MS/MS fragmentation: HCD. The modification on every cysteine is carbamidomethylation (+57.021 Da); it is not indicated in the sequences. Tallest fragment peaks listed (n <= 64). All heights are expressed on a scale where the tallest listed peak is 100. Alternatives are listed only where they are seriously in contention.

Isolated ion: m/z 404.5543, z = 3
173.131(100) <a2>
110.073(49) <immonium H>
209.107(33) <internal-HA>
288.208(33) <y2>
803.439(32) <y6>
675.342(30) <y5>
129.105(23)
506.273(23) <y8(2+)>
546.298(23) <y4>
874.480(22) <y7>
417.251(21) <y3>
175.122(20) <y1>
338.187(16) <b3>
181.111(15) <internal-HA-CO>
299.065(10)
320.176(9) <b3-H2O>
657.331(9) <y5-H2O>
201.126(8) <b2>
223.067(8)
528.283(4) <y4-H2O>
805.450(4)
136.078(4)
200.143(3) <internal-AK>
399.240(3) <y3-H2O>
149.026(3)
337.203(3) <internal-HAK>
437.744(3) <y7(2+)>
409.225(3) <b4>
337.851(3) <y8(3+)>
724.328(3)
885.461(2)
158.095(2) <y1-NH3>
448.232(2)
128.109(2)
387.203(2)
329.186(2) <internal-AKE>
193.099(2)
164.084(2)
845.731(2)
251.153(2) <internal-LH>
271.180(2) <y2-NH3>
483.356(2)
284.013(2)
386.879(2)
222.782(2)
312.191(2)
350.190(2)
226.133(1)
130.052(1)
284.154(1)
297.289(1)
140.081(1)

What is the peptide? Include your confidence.
SLHAKEEELR - secure